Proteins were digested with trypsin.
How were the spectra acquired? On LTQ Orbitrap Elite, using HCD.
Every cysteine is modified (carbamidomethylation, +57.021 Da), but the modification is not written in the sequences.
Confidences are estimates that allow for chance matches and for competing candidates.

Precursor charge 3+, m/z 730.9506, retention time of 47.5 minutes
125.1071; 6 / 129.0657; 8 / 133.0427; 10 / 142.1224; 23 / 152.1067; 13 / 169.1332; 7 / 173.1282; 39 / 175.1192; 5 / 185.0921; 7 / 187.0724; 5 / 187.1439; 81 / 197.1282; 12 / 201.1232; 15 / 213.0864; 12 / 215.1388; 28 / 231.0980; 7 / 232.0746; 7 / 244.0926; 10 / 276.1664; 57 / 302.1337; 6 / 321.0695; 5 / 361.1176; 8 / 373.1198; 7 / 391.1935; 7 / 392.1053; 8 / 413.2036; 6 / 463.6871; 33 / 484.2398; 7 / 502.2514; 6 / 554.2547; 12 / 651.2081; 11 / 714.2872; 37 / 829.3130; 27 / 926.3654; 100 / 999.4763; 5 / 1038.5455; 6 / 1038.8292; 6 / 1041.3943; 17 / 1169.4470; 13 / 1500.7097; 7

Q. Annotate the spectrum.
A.
  129.07 internal GA
  133.04 imm(C(cam))
  173.13 a2
  175.12 y1
  185.09 internal DP-CO
  187.07 internal EG
  187.14 internal LT-CO
  197.13 internal LT-H2O
  201.12 b2
  213.09 internal DP
  215.14 internal LT
  231.10 internal TE
  232.07 internal AC
  244.09 internal GAD
  276.17 y2
  302.13 internal TEA
  321.07 internal CC
  361.12 internal EAC
  373.12 internal PDC
  391.19 y3
  392.11 internal ACC
  413.20 b4-H2O
  463.69 y7^2+
  484.24 b5-H2O
  502.25 b5
  554.25 y4
  651.21 internal PDCYD
  714.29 y5
  829.31 y6
  926.37 y7
  1041.39 y8
  1169.45 y10

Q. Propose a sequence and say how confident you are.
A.
  SLTEACCAEGADPDCYDTR (99%)

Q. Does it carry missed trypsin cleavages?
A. It has none.

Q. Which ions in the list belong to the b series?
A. b2 and b5.

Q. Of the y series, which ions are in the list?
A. y1, y2, y3, y4, y5, y6, y7, y8 and y10.